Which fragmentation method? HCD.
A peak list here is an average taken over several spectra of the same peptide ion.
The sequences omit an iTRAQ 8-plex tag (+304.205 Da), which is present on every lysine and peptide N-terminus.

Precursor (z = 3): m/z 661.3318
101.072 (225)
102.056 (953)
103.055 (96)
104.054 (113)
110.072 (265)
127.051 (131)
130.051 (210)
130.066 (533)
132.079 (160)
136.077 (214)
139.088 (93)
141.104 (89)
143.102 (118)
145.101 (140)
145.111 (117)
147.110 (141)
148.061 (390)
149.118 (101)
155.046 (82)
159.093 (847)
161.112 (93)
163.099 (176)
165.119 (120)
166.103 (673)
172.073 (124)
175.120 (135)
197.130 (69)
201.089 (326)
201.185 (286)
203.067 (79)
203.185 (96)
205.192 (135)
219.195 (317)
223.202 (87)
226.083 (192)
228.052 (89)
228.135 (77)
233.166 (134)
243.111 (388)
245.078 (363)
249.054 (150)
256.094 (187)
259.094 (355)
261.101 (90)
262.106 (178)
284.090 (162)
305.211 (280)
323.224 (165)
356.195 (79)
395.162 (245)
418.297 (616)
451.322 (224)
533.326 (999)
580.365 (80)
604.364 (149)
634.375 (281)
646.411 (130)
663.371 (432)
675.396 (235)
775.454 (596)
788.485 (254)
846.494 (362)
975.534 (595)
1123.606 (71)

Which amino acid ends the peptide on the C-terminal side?
It is glutamate (E).

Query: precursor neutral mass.
1980.974 Da, i.e. (m/z − 1.00728) × 3.

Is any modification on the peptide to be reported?
Negative.

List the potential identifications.
IDEIAEFLNQWGNE - 98%

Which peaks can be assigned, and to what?
Q immonium	101.072
E immonium	102.056
y1-H2O	130.051
y1	148.061
W immonium	159.093
y2-NH3	245.078
y2	262.106
tag ion	305.211
int LNQ	356.195
b1	418.297
b2	533.326
a3	634.375
b4	775.454
b5	846.494
b6	975.534

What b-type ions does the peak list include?
b1, b2, b4, b5 and b6.